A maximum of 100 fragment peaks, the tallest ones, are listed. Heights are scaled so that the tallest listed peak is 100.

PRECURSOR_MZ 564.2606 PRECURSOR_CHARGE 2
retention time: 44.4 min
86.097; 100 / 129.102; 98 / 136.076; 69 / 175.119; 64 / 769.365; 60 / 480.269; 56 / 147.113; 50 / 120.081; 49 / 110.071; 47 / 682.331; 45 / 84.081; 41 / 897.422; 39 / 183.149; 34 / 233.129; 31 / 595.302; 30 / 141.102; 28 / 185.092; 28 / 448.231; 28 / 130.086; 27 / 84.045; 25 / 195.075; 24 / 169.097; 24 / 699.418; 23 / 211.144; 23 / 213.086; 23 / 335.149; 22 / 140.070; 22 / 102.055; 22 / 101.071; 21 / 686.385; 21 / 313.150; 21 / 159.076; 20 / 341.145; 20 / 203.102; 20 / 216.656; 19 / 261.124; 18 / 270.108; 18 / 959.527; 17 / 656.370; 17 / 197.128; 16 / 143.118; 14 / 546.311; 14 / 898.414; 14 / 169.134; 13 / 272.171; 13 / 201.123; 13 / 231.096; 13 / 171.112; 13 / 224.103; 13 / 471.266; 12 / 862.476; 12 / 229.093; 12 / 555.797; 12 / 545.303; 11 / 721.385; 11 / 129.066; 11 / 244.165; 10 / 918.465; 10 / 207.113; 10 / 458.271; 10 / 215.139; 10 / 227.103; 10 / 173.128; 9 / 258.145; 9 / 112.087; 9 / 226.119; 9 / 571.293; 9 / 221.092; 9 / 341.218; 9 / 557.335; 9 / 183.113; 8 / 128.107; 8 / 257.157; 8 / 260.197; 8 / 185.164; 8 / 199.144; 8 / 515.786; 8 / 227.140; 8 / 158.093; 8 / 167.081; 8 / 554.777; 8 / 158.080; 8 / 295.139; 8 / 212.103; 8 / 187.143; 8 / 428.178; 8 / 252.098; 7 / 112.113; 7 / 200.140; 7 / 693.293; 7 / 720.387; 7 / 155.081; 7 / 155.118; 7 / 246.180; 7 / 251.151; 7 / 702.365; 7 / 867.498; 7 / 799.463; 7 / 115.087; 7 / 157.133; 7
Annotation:
84.045,E-H2O immonium
86.097,L/I immonium
102.055,a1
112.087,R-NH3 immonium
120.081,F immonium
158.093,y1-NH3
175.119,y1
203.102,a2
213.086,b2-H2O
231.096,b2
270.108,b3-H2O
335.149,y2
341.145,b4-H2O
428.178,b5-H2O
448.231,y3
595.302,y4
682.331,y5
769.365,y6
897.422,y8
Likeliest peptide: ETGASSFLC(cam)R
Match probability: 99%
Other candidates: none in contention
Elemental formula: C46H74N14O17S
Matched intensity: 31%
Cleavages seen: 7 of 9
Observed mass: 1126.507 Da
Order not shown by the fragments: E1-T2, G3-A4

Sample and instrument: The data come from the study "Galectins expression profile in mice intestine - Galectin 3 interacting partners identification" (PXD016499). Sample origin: Mus musculus. The study asks whether glycolipid- and galectin-driven (GL-Lect) endocytosis operates in mouse intestinal enterocytes. Galectins in jejunum enterocyte lysates were enriched with lactose beads and identified by MS. His-tagged galectin-3 bound to jejunum (versus PBS alone) was pulled down with Ni-NTA to identify its binding partners. The sample: strain: C57BL/6; material: jejunum enterocytes. The peptides result from digestion with trypsin. Ion dissociation was performed by HCD.